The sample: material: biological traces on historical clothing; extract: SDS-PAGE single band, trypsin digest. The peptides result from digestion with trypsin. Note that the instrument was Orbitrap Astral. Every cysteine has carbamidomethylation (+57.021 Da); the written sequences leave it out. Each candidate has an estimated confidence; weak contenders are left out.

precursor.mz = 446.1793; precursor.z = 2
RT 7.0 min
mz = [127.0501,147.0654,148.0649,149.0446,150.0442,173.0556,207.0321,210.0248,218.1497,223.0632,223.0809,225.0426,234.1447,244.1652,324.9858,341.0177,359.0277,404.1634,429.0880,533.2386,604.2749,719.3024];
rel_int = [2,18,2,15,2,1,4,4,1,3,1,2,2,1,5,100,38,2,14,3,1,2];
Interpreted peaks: 173.0556 b2, 244.1652 y2, 533.2386 y4, 604.2749 y5, 719.3024 y6
Candidate: GDDACEPK [good]
Molecular formula: C34H54N10O16S | Share of listed intensity explained: 4% | Bonds covered: 4 of 7 | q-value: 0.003 | Neutral mass: 890.344 Da | Stretches of unproven order: G1-D2, C5-E6, P7-K8